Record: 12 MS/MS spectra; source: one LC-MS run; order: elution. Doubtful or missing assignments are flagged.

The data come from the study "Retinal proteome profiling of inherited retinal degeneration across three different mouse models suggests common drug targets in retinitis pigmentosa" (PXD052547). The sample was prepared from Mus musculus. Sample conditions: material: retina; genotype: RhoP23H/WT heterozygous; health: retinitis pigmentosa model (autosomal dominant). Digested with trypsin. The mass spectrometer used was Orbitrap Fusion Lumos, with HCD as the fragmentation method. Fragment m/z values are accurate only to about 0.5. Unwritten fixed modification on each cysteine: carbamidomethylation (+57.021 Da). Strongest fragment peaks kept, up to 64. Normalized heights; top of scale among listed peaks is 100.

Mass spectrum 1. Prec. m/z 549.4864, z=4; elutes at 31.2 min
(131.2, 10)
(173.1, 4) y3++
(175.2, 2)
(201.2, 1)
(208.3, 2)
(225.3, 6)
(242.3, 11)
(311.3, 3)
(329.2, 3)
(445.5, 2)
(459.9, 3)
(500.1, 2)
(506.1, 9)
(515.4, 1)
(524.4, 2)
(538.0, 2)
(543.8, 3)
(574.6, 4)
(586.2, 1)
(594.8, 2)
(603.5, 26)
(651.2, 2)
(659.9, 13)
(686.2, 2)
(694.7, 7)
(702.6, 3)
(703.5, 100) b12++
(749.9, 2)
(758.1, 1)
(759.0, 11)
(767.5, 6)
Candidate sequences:
1) EHRCSSSDDDTDVDVEGLR selected as M+3 (0.50)
Measured neutral mass: 2193.916 Da (M+3 peak)

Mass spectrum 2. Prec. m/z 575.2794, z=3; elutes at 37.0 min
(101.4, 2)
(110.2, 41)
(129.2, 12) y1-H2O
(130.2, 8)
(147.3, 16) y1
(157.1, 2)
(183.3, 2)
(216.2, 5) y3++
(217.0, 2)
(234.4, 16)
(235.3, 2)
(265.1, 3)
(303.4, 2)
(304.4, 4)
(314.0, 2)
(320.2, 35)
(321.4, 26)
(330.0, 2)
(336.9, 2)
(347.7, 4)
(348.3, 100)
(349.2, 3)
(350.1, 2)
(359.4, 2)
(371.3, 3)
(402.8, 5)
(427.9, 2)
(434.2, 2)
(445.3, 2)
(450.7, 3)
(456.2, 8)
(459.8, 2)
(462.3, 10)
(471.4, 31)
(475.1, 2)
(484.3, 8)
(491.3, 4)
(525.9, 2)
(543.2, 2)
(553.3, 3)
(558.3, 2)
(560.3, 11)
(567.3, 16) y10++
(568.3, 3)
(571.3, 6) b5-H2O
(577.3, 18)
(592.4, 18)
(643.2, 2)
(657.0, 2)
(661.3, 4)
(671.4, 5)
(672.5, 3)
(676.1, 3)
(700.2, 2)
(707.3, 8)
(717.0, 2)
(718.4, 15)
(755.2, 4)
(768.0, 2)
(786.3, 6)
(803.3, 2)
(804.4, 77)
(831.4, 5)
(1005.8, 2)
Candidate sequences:
1) DPDFNQSNGSTKRQK selected as M+2 (0.98)
Chemical formula: C70H112N24O27
Calculated monoisotopic mass: 1720.8129 Da
Measured neutral mass: 1722.816 Da (M+2 peak)
Residues the ladder does not order: D1-N5, Q6-K12, R13-Q14

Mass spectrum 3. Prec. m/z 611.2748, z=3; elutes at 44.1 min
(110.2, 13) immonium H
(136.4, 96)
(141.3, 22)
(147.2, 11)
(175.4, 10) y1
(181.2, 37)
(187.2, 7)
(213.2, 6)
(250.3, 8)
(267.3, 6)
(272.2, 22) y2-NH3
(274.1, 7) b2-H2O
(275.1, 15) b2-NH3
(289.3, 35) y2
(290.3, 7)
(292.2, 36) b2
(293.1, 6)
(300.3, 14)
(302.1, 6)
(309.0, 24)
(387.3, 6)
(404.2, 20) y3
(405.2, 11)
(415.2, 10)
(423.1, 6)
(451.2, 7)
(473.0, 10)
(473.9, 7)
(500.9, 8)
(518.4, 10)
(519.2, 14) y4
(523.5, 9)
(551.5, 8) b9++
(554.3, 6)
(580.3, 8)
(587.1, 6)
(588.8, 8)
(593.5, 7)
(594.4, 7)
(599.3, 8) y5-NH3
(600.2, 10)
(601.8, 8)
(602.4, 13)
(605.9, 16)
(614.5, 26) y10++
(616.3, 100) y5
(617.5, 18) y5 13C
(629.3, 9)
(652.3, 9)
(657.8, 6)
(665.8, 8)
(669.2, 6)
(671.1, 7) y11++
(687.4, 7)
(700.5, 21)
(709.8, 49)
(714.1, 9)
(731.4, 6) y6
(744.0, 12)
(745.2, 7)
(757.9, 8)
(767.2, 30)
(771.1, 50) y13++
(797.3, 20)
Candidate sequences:
1) YQLSIHETEDPN[Deamidated]DNR (0.98)
Chemical formula: C76H114N22O31
Calculated monoisotopic mass: 1830.8020 Da
Precursor error: +0.3 ppm
Measured neutral mass: 1830.803 Da
Residues the ladder does not order: Y1-Q2, L3-S4, H6-E9

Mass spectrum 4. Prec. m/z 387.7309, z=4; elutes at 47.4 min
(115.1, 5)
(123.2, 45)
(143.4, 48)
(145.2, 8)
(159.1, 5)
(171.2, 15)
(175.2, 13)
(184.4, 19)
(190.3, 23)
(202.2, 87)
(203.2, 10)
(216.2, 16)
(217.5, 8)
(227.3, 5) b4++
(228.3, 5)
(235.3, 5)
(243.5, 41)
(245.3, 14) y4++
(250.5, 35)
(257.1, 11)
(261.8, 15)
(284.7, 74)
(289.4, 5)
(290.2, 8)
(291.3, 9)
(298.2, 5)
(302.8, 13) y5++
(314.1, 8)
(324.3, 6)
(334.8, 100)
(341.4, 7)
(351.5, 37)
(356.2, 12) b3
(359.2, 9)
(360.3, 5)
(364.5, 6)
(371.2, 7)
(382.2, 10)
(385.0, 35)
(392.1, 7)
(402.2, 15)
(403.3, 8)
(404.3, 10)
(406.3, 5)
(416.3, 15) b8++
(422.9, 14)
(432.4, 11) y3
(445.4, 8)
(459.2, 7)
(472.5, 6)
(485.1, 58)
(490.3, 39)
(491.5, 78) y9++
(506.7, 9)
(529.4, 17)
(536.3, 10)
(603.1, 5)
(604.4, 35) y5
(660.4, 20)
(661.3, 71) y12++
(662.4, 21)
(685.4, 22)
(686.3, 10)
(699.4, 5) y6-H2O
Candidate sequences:
1) QVKPLPAPLDGQ[Deamidated]RK (0.30)
2) QVKPLPAPLDGQR[Deamidated]K (0.10)
These differ only in where the modification sits.
Measured neutral mass: 1546.894 Da

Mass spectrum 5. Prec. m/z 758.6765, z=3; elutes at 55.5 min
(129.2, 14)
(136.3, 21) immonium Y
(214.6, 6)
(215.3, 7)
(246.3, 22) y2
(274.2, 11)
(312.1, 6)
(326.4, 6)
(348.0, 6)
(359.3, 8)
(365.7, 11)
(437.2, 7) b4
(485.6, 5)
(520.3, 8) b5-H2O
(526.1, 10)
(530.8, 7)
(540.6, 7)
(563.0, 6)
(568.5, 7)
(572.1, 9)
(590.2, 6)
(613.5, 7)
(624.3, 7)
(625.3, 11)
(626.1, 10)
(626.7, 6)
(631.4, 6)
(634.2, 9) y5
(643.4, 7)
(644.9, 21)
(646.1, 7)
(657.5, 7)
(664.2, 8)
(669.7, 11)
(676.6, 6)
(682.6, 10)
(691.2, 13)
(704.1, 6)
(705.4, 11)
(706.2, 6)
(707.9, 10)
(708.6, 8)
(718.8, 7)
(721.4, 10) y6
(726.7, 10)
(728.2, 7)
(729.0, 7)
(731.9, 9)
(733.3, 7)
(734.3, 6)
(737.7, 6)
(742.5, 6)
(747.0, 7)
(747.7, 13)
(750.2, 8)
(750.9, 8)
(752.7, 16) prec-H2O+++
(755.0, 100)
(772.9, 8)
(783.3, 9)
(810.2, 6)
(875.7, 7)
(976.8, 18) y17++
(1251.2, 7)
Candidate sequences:
1) ASYDTLCVLDGDKDSIN[Deamidated]CAR (0.80)
2) ASYDTLCVLDGDKDSINCAR selected as M+1 (0.05)
The 1 Da shift has two readings: isotope or deamidation.
Measured neutral mass: 2273.008 Da

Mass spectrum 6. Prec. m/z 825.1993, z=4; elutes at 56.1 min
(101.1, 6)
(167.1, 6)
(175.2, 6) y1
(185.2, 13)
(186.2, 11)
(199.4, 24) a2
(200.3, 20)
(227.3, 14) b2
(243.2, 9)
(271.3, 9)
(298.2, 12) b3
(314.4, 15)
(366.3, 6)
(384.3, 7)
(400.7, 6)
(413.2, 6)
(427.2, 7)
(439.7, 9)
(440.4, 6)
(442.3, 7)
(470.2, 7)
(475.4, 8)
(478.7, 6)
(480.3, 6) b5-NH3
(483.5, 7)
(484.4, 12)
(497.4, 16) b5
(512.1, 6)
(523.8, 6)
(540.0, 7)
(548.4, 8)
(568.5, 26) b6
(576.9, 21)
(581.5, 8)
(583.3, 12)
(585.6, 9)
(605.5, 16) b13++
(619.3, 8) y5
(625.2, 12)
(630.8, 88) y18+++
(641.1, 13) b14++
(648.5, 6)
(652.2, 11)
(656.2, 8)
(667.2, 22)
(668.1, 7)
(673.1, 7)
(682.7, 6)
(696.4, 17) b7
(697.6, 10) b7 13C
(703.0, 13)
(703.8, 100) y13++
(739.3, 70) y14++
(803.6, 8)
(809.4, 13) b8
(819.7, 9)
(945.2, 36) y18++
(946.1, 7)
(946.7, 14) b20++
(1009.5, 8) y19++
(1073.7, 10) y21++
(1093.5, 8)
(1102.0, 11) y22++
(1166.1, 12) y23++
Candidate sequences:
1) ILAAQAQLSAQGGAQPSVEAPAPPRPTATQ[Deamidated]LTR (0.75)
2) ILAAQAQLSAQGGAQPSVEAPAPPRPTATQLTR selected as M+1 (0.05)
3) ILAAQAQLSAQGGAQ[Deamidated]PSVEAPAPPRPTATQLTR (0.05)
Measured neutral mass: 3296.768 Da

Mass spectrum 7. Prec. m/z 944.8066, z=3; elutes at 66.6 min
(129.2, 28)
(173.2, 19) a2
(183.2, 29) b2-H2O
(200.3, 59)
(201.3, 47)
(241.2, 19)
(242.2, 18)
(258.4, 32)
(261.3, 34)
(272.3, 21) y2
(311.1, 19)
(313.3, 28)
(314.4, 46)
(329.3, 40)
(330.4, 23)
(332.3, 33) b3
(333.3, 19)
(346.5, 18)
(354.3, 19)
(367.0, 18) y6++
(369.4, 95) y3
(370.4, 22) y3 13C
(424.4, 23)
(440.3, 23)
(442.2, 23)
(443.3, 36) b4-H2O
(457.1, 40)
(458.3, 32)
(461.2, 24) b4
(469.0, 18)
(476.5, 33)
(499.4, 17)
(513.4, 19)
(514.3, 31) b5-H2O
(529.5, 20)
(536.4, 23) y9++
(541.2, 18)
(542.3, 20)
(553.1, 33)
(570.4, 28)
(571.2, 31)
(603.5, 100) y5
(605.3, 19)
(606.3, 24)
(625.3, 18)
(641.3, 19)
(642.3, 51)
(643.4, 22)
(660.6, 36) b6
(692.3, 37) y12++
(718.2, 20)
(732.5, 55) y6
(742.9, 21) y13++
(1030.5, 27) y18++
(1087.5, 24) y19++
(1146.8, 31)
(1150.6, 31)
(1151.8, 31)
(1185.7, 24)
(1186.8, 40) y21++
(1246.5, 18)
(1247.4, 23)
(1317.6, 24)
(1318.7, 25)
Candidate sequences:
1) EAMEAQIQN[Deamidated]FGQTPSQLLIEPHPPR (0.35)
2) EAMEAQIQNFGQ[Deamidated]TPSQLLIEPHPPR (0.30)
3) EAMEAQIQ[Deamidated]NFGQTPSQLLIEPHPPR (0.20)
4) EAMEAQIQNFGQTPSQLLIEPHPPR selected as M+1 (0.10)
Measured neutral mass: 2831.398 Da

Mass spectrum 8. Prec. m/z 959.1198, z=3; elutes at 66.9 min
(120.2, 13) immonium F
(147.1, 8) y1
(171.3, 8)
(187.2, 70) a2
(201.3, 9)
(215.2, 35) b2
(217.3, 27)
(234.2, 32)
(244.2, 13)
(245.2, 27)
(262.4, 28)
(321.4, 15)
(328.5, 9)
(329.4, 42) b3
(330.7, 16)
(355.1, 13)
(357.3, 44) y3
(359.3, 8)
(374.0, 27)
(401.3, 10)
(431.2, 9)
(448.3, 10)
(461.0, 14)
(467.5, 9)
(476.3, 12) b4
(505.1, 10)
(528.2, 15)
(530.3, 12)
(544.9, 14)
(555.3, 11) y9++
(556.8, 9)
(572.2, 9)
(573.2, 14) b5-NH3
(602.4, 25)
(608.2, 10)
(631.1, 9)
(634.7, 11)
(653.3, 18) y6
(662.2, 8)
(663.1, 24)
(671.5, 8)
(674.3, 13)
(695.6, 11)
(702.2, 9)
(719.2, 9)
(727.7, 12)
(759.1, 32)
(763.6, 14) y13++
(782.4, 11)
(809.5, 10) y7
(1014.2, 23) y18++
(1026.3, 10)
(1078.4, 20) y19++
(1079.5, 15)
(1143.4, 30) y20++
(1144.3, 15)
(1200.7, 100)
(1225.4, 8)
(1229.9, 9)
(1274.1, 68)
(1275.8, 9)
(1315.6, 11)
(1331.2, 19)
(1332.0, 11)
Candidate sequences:
1) TLNFNEEGDAEEAMVDNWRPAQPLK selected as M+1 (0.55)
2) TLNFN[Deamidated]EEGDAEEAMVDNWRPAQPLK (0.20)
The 1 Da shift has two readings: isotope or deamidation.
Measured neutral mass: 2874.338 Da (M+1 peak)

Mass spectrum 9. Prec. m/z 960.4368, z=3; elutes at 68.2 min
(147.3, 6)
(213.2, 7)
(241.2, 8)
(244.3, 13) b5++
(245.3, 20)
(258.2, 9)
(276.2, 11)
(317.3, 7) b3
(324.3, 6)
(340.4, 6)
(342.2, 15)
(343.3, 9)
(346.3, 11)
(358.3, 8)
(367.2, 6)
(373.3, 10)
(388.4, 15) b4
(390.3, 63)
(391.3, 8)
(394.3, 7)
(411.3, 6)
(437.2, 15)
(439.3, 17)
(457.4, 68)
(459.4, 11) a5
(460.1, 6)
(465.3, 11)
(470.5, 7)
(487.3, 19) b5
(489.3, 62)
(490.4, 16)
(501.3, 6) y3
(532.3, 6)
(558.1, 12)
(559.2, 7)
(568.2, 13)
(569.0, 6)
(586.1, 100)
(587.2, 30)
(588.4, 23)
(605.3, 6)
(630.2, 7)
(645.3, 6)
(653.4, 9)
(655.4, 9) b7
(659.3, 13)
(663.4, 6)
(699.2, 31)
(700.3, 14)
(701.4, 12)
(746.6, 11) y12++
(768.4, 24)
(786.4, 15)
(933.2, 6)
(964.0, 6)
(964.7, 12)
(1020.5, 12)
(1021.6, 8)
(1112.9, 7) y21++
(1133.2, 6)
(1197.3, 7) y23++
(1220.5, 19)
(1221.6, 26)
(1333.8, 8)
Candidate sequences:
1) MGQAVPAPAGAPPGGQ[Deamidated]PDYSAAWAEYYR (0.45)
2) MGQAVPAPAGAPPGGQPDYSAAWAEYYR selected as M+1 (0.05)
The 1 Da shift has two readings: isotope or deamidation.
Measured neutral mass: 2878.289 Da

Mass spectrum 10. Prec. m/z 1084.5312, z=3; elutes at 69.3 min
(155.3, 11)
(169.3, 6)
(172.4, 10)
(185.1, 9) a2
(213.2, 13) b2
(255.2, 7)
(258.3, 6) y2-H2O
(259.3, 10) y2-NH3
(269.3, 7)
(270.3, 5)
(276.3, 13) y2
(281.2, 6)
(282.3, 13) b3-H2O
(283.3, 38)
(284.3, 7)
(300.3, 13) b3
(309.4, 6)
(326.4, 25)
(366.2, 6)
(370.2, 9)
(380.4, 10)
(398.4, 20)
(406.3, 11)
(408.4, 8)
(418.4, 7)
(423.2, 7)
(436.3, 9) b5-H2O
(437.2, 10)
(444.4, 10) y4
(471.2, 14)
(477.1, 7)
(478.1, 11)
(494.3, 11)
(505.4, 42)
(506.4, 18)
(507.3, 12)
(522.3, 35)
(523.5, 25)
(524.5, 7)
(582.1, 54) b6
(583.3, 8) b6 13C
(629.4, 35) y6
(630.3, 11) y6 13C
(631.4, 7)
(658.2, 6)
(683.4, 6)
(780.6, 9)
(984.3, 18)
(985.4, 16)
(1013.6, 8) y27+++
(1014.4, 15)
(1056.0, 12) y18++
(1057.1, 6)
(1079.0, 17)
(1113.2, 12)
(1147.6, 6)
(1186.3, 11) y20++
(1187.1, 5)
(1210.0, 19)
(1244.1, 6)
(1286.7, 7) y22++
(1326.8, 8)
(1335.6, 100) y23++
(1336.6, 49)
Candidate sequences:
1) DPSPGQPSNFIVPFQEQAWQRPDGQPATR selected as M+1 (0.85)
Chemical formula: C144H212N42O45
Calculated monoisotopic mass: 3249.5592 Da
Measured neutral mass: 3250.572 Da (M+1 peak)
Residues the ladder does not order: D1-P2, P4-Q6, S8-N9, F10-I11, V12-D23, G24-Q25, P26-A27, T28-R29

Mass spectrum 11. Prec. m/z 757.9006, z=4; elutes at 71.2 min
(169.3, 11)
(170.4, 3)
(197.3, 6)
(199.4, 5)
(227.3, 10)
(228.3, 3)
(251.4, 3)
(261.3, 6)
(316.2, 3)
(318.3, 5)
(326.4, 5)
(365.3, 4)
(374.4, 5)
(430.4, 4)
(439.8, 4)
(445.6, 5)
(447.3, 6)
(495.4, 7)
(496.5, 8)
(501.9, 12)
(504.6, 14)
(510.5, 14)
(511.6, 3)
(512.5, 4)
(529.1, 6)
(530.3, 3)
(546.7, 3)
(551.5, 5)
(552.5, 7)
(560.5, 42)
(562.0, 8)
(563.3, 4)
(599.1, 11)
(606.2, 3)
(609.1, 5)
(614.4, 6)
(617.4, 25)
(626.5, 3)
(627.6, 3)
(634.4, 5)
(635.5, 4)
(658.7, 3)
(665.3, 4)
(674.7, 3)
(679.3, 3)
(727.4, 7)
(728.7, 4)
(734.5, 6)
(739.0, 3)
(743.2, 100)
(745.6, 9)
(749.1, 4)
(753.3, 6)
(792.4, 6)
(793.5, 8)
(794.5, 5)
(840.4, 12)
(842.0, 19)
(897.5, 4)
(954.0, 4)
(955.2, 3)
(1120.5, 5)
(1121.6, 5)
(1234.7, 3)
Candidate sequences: unknown
Measured neutral mass: 3027.573 Da

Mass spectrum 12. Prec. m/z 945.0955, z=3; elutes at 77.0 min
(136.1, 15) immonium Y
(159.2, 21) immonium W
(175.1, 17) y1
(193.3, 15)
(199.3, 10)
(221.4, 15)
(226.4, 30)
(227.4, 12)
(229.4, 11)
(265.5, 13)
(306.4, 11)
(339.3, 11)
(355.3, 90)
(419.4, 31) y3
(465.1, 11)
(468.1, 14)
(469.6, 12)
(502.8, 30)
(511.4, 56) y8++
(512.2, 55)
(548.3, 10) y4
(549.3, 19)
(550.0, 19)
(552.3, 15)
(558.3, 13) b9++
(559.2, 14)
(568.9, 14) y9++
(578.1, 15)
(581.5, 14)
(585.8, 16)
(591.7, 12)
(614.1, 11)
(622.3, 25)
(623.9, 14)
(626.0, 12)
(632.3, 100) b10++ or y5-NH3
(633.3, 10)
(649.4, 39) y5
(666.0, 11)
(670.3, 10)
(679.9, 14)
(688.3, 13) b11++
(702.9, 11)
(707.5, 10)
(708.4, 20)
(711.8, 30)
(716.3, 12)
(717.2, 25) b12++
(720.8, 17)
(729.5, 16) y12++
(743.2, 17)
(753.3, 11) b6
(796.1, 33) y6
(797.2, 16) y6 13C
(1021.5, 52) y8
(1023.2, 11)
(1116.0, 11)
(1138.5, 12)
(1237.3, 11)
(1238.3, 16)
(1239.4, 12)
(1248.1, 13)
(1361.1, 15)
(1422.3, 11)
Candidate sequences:
1) LDWSHNFTNM[Oxidation]LGYTDPQFTELMR selected as M+1 (0.65)
2) LDWSHNFTN[Deamidated]M[Oxidation]LGYTDPQFTELMR (0.20)
Measured neutral mass: 2832.265 Da (M+1 peak)